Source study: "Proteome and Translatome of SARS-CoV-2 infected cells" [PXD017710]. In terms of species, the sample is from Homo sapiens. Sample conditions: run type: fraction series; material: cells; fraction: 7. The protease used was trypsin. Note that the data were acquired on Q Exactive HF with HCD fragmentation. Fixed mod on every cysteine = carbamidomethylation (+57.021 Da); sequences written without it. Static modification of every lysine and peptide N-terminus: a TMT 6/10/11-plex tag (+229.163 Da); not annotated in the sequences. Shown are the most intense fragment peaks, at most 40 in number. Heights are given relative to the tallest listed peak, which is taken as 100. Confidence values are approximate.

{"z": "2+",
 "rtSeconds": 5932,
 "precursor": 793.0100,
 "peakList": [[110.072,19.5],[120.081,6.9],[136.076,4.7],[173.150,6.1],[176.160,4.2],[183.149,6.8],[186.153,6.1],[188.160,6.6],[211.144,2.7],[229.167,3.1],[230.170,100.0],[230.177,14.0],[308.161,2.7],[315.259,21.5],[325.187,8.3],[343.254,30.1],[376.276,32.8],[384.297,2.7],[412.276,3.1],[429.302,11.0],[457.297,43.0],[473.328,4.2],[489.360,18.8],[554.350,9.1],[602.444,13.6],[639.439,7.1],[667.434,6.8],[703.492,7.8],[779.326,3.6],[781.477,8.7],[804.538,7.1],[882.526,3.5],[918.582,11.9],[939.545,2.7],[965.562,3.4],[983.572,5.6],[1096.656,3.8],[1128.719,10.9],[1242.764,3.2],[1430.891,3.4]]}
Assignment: LNPINTTLLK
ID confidence: almost certain
Modifications: only the fixed ones | Elemental formula: C67[13C]8H131N15[15N]2O19 | Taxon: Homo sapiens | Order not shown by the fragments: none
Ions assigned: 230.170: whole tag; 457.297: b2; 376.276: y1; 343.254: b1; 315.259: a1; 489.360: y2; 602.444: y3; 918.582: y6; 429.302: a2; 1128.719: y8; 554.350: b3; 781.477: b5; 325.187: internal NPI; 703.492: y4; 639.439: a4; 804.538: y5; 667.434: b4; 183.149: internal PI-CO; 983.572: b7; 1096.656: b8; 882.526: b6; 965.562: b7-H2O; 1242.764: y9; 211.144: internal PI